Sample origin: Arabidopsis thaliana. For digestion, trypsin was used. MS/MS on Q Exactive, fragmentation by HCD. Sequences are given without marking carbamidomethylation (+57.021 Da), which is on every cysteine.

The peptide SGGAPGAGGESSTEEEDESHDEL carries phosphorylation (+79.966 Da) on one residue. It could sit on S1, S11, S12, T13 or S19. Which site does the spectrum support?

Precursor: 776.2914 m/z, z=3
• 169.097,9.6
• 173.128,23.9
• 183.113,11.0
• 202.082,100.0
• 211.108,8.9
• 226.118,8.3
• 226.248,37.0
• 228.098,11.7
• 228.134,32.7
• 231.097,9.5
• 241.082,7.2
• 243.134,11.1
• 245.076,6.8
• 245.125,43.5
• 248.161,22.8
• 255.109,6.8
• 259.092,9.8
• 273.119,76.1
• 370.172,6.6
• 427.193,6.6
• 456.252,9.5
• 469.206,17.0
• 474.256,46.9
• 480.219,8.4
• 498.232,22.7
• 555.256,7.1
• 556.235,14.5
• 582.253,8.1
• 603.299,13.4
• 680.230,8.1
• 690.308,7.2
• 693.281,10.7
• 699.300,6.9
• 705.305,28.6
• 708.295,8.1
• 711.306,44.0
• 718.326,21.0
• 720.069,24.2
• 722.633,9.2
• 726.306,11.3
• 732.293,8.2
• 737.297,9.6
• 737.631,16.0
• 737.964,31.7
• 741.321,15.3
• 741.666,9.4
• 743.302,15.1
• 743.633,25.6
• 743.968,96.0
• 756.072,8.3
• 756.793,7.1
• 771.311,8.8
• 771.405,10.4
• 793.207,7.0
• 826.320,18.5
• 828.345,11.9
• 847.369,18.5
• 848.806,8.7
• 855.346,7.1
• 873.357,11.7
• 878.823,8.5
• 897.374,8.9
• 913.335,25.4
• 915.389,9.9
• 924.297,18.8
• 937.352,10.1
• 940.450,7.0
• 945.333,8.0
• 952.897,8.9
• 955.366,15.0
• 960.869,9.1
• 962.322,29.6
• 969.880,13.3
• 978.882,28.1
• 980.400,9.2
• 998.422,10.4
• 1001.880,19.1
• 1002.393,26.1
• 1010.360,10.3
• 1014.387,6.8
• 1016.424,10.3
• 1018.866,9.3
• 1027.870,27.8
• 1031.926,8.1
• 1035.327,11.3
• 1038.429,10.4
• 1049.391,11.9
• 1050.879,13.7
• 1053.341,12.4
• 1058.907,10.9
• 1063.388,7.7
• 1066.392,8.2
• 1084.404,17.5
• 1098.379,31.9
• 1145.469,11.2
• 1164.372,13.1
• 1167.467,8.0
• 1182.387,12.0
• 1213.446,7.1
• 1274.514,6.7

The site is S19, and the peptide is written SGGAPGAGGESSTEEEDES[+79.9663]HDEL. Evidence: y7 at 924.297, y8 at 1053.341 and y9 at 1182.387. Fits S19. Does not fit T13. Agreement with y7 at 924.297, y8 at 1053.341 and y9 at 1182.387 is found for S19 but not for S12. The modification must be on S19, not on S11, to fit y7 at 924.297, y8 at 1053.341 and y9 at 1182.387.

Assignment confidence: 99%
Labelled peaks:
ion	m/z
b3	202.082
b4	273.119
a4	245.125
b22++	1098.379
y19-H3PO4++	978.882
y19++	1027.870
precursor-H3PO4+++	743.633
b7	498.232
y7	924.297
y7-H3PO4	826.320
y9-H3PO4	1084.404
internal-PGAGGE	469.206
b10	741.321
y8-H3PO4	955.366
y9-H2O	1164.372
y8	1053.341
y9	1182.387
b22-H3PO4++	1049.391
b11	828.345
y8-H2O	1035.327
b14	1145.469
y2-H2O	243.134
b13-H2O	998.422
b13	1016.424
b12	915.389
internal-EE	259.092
internal-AP	169.097
internal-TE	231.097
y19-H2O++	1018.866
b12-H2O	897.374
b7-H2O	480.219
internal-GAP	226.118
y5	680.230
y5-H3PO4	582.253
y20++	1063.388
internal-EE-H2O	241.082
y10-H3PO4	1213.446
b8	555.256
internal-ED	245.076
b4-H2O	255.109
b15	1274.514
b5	370.172
b6	427.193